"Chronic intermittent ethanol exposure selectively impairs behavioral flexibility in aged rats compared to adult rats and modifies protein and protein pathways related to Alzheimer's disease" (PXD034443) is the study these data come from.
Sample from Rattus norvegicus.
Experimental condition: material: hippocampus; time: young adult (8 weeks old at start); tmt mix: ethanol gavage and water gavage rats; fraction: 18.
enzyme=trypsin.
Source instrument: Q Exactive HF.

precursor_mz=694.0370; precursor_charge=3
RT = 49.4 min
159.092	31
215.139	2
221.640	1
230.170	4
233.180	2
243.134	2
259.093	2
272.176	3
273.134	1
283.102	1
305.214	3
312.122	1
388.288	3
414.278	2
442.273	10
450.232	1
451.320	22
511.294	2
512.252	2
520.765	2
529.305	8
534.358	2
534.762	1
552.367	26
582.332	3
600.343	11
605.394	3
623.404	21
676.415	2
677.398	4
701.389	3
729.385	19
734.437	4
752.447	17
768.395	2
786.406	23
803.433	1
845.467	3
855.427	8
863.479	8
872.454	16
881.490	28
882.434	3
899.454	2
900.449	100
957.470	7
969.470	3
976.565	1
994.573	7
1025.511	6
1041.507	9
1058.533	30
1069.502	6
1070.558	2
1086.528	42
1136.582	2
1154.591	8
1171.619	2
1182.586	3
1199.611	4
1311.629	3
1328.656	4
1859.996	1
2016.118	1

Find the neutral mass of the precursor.
2079.089 Da. Working: subtract the proton mass 1.00728 from the m/z, then multiply by 3.

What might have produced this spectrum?
(tmtpro)-HSAEGNWIEEATK(tmtpro)
Confidence in the match: 99%

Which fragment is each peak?
159.092 → imm. W
215.139 → int IE-CO
221.640 → b1 2+
243.134 → int IE
259.093 → int EE
305.214 → intact tag
414.278 → a1
442.273 → b1
451.320 → y1
511.294 → b2-H2O
529.305 → b2
534.358 → y2-H2O
534.762 → b7-H2O 2+
552.367 → y2
582.332 → b3-H2O
600.343 → b3
605.394 → y3-H2O
623.404 → y3
701.389 → a4
729.385 → b4
734.437 → y4-H2O
752.447 → y4
768.395 → b5-H2O
786.406 → b5
863.479 → y5-H2O
872.454 → a6
881.490 → y5
882.434 → b6-H2O
900.449 → b6
976.565 → y6-H2O
994.573 → y6
1058.533 → a7
1069.502 → b7-NH3
1086.528 → b7
1171.619 → a8
1182.586 → b8-NH3
1199.611 → b8
1311.629 → b9-NH3
1328.656 → b9